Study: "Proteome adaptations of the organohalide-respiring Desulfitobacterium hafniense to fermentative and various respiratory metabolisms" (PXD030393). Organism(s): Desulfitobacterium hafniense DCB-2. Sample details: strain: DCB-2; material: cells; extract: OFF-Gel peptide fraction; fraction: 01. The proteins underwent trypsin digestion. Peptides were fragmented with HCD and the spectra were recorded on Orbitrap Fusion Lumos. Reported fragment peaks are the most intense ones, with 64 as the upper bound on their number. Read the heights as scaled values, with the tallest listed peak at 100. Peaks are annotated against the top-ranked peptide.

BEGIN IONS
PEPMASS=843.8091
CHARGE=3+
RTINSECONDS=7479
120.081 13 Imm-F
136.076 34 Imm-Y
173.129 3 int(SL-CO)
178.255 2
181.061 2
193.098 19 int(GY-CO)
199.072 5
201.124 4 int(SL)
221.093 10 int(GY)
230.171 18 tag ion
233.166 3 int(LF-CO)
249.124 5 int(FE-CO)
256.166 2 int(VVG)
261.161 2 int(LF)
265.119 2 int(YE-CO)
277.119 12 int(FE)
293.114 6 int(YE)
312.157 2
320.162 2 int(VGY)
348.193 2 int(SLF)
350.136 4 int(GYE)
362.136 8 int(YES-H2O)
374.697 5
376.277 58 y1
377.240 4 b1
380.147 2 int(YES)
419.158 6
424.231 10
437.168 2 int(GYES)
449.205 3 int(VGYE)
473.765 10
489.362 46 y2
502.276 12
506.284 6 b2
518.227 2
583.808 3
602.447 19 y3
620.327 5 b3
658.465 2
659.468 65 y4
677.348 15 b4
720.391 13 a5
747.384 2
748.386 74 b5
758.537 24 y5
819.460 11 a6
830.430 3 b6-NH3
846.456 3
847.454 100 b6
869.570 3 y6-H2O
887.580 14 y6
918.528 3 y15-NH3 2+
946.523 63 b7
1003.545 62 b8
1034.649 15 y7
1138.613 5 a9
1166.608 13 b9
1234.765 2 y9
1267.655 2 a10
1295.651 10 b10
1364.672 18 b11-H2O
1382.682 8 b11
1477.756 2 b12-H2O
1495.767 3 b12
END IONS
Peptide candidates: {"(tmt)-FENGAVVGYESLFEVGLIK(tmt)": 0.99}
Modified residues: a TMT 6/10/11-plex tag on the N-terminus and a TMT 6/10/11-plex tag on K19
Calculated monoisotopic mass: 2528.3932 Da
Explained intensity: 93%
Bond coverage: 18 of 18
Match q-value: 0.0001
Measured neutral mass: 2528.405 Da
Order not shown by the fragments: none